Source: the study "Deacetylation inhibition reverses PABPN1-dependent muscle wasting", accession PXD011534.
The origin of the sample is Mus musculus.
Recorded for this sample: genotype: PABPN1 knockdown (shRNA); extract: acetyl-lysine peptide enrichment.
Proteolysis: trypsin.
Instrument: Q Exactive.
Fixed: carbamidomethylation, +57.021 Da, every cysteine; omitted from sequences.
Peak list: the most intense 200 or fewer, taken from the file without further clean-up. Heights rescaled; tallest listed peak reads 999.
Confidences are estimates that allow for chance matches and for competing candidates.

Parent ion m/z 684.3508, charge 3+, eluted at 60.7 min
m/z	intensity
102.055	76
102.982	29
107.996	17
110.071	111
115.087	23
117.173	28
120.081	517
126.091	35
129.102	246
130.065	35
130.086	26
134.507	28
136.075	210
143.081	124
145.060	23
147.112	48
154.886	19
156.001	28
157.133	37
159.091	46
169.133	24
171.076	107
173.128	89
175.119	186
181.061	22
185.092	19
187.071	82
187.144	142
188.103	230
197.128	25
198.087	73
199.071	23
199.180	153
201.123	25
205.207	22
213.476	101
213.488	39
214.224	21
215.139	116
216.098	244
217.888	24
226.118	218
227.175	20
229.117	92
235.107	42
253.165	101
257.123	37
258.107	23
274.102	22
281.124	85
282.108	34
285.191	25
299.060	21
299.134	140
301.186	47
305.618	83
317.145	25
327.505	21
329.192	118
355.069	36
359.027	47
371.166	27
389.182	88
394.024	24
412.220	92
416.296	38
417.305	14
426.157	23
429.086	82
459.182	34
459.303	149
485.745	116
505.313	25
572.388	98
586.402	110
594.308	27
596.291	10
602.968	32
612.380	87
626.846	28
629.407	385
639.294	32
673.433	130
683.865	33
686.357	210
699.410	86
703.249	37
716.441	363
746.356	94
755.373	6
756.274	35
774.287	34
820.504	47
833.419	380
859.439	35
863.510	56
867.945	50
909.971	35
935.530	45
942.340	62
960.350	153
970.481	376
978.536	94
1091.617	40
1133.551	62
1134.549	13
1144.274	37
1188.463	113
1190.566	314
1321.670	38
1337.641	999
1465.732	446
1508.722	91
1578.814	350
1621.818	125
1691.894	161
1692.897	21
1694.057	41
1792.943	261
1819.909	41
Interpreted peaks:
  110.07 immonium H
  120.08 immonium F
  136.08 immonium Y
  175.12 y1
  187.14 internal TL-CO
  188.10 a2
  197.13 internal TL-H2O
  198.09 b2-H2O
  199.07 b2-NH3
  199.18 internal LL-CO
  215.14 internal TL
  216.10 b2
  227.18 internal LL
  257.12 internal QQ
  285.19 internal LK[Carbamyl]
  299.13 b3-H2O
  317.15 b3
  329.19 y3
  412.22 b4-H2O
  485.75 y8++
  686.36 y6
  746.36 y12-NH3++
  833.42 y7
  859.44 y14-NH3++
  867.95 y14++
  909.97 y15-NH3++
  970.48 y8
  1133.55 y9
  1134.55 y9 M+1
  1190.57 y10
  1337.64 y11
  1508.72 y12
  1621.82 y13
Hits:
1. NTTLLK[Carbamyl]FGYHFTQQGPR, 0.85
2. none of these, 0.15
Chemical formula: C93H139N27O26 | Share of listed intensity explained: 46% | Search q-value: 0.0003 | Species: Mus musculus | Observed mass: 2050.031 Da | Order taken from the database: N1-T2, T12-Q14, G15-P16